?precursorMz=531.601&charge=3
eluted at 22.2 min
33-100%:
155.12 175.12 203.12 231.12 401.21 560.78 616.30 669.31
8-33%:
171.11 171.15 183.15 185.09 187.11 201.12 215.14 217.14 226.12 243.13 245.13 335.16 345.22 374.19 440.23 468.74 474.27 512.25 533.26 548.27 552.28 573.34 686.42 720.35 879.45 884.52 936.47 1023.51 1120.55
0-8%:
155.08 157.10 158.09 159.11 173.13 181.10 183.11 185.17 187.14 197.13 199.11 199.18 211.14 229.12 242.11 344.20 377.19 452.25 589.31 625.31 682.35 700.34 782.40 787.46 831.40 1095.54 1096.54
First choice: VMIEPSGPIHMPER (near certain)
Formula: C69H113N19O20S2
Matched intensity: 65%
Bonds covered: 10 of 13
Precursor neutral mass: 1591.781 Da
Order not shown by the fragments: V1-M2, H10-M11, P12-E13
Interpreted peaks: internal-GP (155.08), internal-PS-CO (157.10), y1-NH3 (158.09), y1 (175.12), internal-PI-CO (183.15), internal-PS (185.09), a2 (203.12), internal-PI (211.14), internal-IE-CO (215.14), internal-MI-CO (217.14), b2 (231.12), internal-PSG (242.11), internal-IE (243.13), internal-MI (245.13), y5++ (335.16), b3 (344.20), y3 (401.21), y7++ (440.23), internal-PSGPI (452.25), y8++ (468.74), y9++ (512.25), y10++ (560.78), internal-PSGPIH (589.31), y11-H2O++ (616.30), y11++ (625.31), y5 (669.31), y6 (782.40), y7 (879.45), y8 (936.47), y9 (1023.51), y10 (1120.55)

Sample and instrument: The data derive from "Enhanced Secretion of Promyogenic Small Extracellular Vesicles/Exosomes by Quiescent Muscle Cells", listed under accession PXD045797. The sample under study is from Mus musculus. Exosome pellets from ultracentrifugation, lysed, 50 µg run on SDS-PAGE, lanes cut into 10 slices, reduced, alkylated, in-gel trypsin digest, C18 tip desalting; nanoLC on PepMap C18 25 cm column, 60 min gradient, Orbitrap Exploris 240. Sample details: strain: C2C12A2 myoblast subclone; material: small extracellular vesicles (exosomes) from culture supernatant; extract: ultracentrifugation exosome pellet, SDS-PAGE in-gel trypsin digest. Enzymatic digestion was performed using trypsin. MS2 spectra: HCD, acquired on Orbitrap Exploris 240.